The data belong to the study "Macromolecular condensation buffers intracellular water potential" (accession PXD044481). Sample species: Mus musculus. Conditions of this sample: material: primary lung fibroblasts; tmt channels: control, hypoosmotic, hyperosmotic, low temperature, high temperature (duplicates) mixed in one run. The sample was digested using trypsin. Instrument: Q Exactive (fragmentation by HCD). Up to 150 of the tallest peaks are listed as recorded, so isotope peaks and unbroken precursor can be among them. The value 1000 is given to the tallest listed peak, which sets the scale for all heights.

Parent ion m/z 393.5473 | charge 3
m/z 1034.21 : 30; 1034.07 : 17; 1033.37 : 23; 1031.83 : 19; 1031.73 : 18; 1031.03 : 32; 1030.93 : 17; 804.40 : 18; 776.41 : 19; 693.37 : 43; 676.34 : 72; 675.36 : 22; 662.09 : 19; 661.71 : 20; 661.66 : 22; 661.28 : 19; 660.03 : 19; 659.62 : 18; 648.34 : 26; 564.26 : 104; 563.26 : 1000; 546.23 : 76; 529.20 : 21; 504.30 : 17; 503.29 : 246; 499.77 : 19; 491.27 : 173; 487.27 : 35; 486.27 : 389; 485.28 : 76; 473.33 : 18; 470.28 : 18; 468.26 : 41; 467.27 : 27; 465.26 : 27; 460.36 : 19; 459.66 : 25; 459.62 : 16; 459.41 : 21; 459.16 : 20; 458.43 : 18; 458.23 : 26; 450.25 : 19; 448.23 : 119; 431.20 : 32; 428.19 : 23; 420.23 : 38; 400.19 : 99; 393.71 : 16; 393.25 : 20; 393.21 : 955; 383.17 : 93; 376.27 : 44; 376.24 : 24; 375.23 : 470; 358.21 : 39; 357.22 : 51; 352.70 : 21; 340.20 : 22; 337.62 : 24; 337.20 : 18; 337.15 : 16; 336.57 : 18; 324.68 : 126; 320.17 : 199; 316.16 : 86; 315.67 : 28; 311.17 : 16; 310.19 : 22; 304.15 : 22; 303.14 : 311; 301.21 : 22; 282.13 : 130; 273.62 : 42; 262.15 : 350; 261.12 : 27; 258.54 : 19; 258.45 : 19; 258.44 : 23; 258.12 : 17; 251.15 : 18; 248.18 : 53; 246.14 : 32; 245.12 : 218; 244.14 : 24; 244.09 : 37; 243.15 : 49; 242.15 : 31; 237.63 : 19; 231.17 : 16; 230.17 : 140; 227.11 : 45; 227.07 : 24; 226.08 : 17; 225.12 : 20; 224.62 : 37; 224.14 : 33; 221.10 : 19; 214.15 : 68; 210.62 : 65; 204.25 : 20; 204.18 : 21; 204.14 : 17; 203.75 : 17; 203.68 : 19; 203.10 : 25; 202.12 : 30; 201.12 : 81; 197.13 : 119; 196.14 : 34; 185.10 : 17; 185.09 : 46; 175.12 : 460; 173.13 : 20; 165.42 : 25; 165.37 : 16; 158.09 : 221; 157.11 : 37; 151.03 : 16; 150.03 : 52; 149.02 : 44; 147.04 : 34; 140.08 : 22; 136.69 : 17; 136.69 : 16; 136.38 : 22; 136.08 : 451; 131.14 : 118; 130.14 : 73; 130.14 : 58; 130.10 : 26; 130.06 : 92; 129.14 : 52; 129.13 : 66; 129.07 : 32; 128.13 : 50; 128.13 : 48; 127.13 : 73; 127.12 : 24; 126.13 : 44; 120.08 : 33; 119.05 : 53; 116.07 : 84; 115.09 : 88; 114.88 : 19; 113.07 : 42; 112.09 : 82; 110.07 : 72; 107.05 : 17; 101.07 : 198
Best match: YRQDLQLSR
Probability: 0.99
Modified residues: none
Formula: C50H83N17O16
Calculated mass: 1177.6204 Da
Error: -0.3 ppm
Backbone bonds with an ion: 7 of 8
Observed mass: 1177.620 Da
Order taken from the database: Y1-R2
Matched peaks: immonium Q = 101.07 | immonium R-NH3 = 112.09 | tag reporter = 126.13 | tag reporter = 127.12 | tag reporter = 127.13 | tag reporter = 128.13 | tag reporter = 128.13 | tag reporter = 129.13 | tag reporter = 129.14 | tag reporter = 130.14 | tag reporter = 130.14 | tag reporter = 131.14 | immonium Y = 136.08 | y1-H2O = 157.11 | y1-NH3 = 158.09 | LS-CO internal = 173.13 | y1 = 175.12 | LS internal = 201.12 | LQ-CO internal = 214.15 | b3++ = 224.62 | LQ internal = 242.15 | y4-H2O++ = 243.15 | QD internal = 244.09 | y2-H2O = 244.14 | y2-NH3 = 245.12 | y2 = 262.15 | b4-NH3++ = 273.62 | b4++ = 282.13 | b2-NH3 = 303.14 | b2-NH3 M+1 = 304.15 | b2 = 320.17 | y3-H2O = 357.22 | y3-NH3 = 358.21 | y3 = 375.23 | y3 M+1 = 376.24 | RQD internal = 400.19 | a3 = 420.23 | b3-NH3 = 431.20 | b3 = 448.23 | y4-H2O = 485.28 | y4-NH3 = 486.27 | y4-NH3 M+1 = 487.27 | y8-NH3++ = 499.77 | y4 = 503.29 | y4 M+1 = 504.30 | b4-NH3 = 546.23 | b4 = 563.26 | b4 M+1 = 564.26 | a5 = 648.34 | b5 = 676.34 | a6 = 776.41 | b6 = 804.40